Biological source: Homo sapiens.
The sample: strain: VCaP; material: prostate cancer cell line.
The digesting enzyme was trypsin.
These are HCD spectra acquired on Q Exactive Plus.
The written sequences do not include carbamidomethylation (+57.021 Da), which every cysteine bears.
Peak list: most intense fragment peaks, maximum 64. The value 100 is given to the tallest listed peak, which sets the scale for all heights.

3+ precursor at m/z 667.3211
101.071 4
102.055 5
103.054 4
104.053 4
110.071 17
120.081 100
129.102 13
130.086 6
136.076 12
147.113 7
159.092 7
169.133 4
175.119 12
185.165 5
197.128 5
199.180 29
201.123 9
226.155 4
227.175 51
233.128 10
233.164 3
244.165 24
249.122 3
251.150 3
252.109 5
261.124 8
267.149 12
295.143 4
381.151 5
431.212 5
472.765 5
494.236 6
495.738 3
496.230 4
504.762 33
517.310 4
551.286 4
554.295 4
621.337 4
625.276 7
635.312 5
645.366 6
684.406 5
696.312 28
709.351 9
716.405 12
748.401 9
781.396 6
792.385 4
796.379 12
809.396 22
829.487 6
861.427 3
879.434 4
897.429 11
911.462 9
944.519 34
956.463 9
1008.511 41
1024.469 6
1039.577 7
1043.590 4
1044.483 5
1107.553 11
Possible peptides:
#1 HNEIMAIFFTSGTSGYPK | 90%
Formula: C91H134N22O27S
Calculated monoisotopic mass: 1998.9509 Da
Mass error: -4.7 ppm
From protein: Acyl-coenzyme A synthetase ACSM3, mitochondrial (ACSM3, Q53FZ2)
Taxon: Homo sapiens
Measured neutral mass: 1998.941 Da
Residues whose order the peaks leave open: H1-N2, G12-T13, S14-Y16
Peak labels: 102.055: immonium E | 104.053: immonium M | 110.071: immonium H | 120.081: immonium F | 129.102: y1-H2O | 130.086: y1-NH3 | 136.076: immonium Y | 147.113: y1 | 226.155: y2-H2O | 233.128: internal YP-CO | 244.165: y2 | 249.122: internal FT | 252.109: b2 | 261.124: internal YP | 267.149: internal FF-CO | 295.143: internal FF | 381.151: b3 | 494.236: b4 | 551.286: y5 | 625.276: b5 | 696.312: b6 | 709.351: y7 | 781.396: a7 | 796.379: y8 | 809.396: b7 | 897.429: y9 | 956.463: b8
Probable co-eluting peptide: DLSSHQLNEFLAQTLQR (3+), giving 175.119: y1 | 517.310: y4 | 645.366: y5 | 716.405: y6 | 829.487: y7 | 1024.469: b9